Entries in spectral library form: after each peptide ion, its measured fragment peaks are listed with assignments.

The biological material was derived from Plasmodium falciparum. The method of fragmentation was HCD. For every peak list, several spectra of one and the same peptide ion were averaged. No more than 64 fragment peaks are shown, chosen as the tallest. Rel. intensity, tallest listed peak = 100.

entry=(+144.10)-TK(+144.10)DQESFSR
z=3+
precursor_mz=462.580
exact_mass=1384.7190
• 145.1072; 4 intact tag
• 149.0449; 6
• 151.0240; 2
• 158.0925; 2 y1-17
• 175.1188; 2 y1
• 225.0430; 5
• 227.0222; 2
• 232.1405; 2
• 245.6810; 2
• 259.6798; 3 b2^2+
• 281.2012; 5
• 291.2144; 9
• 301.2001; 2
• 316.1923; 7
• 317.1941; 36 b3^2+
• 324.9864; 6
• 341.0179; 40
• 342.9970; 3
• 344.9765; 4
• 359.0285; 100
• 362.6783; 2
• 381.2231; 6 b4^2+
• 401.2635; 4
• 402.2464; 13
• 409.2191; 2 y3
• 419.2736; 2
• 419.6998; 2
• 429.0888; 8
• 431.7466; 3
• 441.2520; 2
• 445.7451; 6 b5^2+
• 455.9092; 2
• 456.5769; 6 p-18^3+
• 456.9074; 6 p-17^3+
• 468.2085; 3
• 473.2479; 8
• 476.7215; 5
• 480.2563; 3 b6-18^2+
• 489.2772; 6
• 489.7645; 2
• 496.2516; 14 y4
• 511.2327; 1
• 525.2289; 3
• 533.7429; 4
• 548.7980; 2
• 553.7894; 2 b7-18^2+
• 570.7923; 7 y8^2+
• 582.3406; 5
• 606.3104; 2 b8^2+
• 607.2825; 2 y5-18
• 610.3063; 4
• 612.3095; 4
• 615.3176; 2
• 620.3138; 3
• 621.3159; 32
• 625.2943; 7 y5
• 626.8093; 2
• 633.3810; 4 b3
• 679.3907; 4
• 684.3977; 2
• 735.3419; 4 y6-18
• 736.3276; 7 y6-17
• 753.3528; 24 y6
• 868.3795; 2 y7
Probability: 99%

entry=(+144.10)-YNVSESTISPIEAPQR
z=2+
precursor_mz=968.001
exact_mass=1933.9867
• 110.0716; 10
• 129.1025; 3
• 136.0761; 8 imm(Y)
• 145.1086; 21 intact tag
• 147.1131; 3
• 175.1196; 13 y1
• 226.1194; 5 internal PQ
• 228.1826; 3
• 246.1579; 4
• 274.1534; 7
• 280.1801; 5 a1
• 291.2156; 23
• 308.1743; 17 b1
• 383.2054; 16 y3-17
• 389.1809; 23
• 394.2230; 3 a2
• 398.1320; 4
• 400.2319; 13 y3
• 404.3010; 5
• 422.2177; 40 b2
• 448.2181; 4
• 454.2436; 5 y4-17
• 458.2026; 20
• 471.2691; 32 y4
• 476.2131; 46
• 493.2915; 23 a3
• 521.2864; 31 b3
• 529.2767; 6
• 545.2711; 7
• 547.2872; 26
• 557.2712; 64
• 561.1940; 3
• 574.2961; 3
• 575.2820; 83
• 590.3085; 11 b4-18
• 600.3102; 4 y5
• 608.3193; 11 b4
• 646.3547; 7
• 656.3391; 4
• 663.2989; 3
• 673.3605; 3
• 674.3509; 100
• 719.3519; 7 b5-18
• 737.3621; 10 b5
• 787.4354; 21
• 806.3782; 5 b6-18
• 810.4493; 18 y7
• 824.3940; 5 b6
• 889.4187; 7
• 897.4832; 24 y8
• 907.4288; 11 b7-18
• 950.4971; 4
• 959.4940; 4 p-17^2+
• 1010.5665; 10 y9
• 1020.5153; 4 b8-18
• 1107.5471; 3 b9-18
• 1111.6140; 9 y10
• 1198.6466; 17 y11
• 1327.6909; 7 y12
• 1414.7211; 22 y13
• 1513.7966; 4 y14
• 1514.7950; 4 y14 M+1
• 1627.8336; 6 y15
• 1790.9023; 4
Probability: 99%

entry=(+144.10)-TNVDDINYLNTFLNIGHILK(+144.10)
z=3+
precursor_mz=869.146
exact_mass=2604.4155
• 110.0714; 26 imm(H)
• 136.0759; 85 imm(Y)
• 145.1079; 14 intact tag
• 173.5213; 14
• 175.1077; 13
• 184.0733; 7
• 195.0879; 12 internal GH
• 198.0875; 10 internal NT-18
• 200.1395; 7 internal IN-28
• 216.0981; 17 internal NT
• 228.1345; 20 internal IN
• 250.1189; 7 internal NY-28
• 262.1399; 9
• 278.1136; 6 internal NY
• 291.2152; 52 y1
• 303.1457; 10
• 308.1722; 20 internal IGH
• 311.1717; 6 internal LNT-18
• 327.7246; 13 y4^2+
• 329.1822; 6 internal LNT
• 343.1615; 6 internal DIN
• 356.2353; 10 y5^2+
• 360.2003; 12 b2
• 391.1976; 10 internal INY
• 404.2998; 68 y2
• 421.2560; 11 internal IGHI
• 422.2155; 7 internal NIGH
• 431.2747; 12 a3
• 458.7296; 7
• 459.2696; 24 b3
• 511.3479; 10
• 517.3835; 36 y3
• 526.3420; 7 y8^2+
• 540.2600; 23
• 542.3436; 9
• 543.3294; 6
• 568.3247; 10
• 574.2959; 31 b4
• 596.8016; 8
• 624.4322; 6
• 641.4103; 11
• 648.3840; 8
• 654.4433; 25 y4
• 687.3232; 7
• 689.3234; 87 b5
• 695.3434; 20
• 704.3478; 26
• 711.4644; 74 y5
• 754.4958; 6
• 802.4080; 46 b6
• 812.4644; 7
• 824.5503; 17 y6
• 863.4727; 11 p-17^3+
• 888.4563; 6 a7
• 914.4469; 7
• 916.4511; 100 b7
• 938.5919; 35 y7
• 1051.5245; 7 a8
• 1051.6761; 25 y8
• 1079.5137; 50 b8
• 1192.5999; 18 b9
• 1198.7467; 13 y9
• 1299.7892; 7 y10
• 1413.8378; 9 y11
Probability: 99%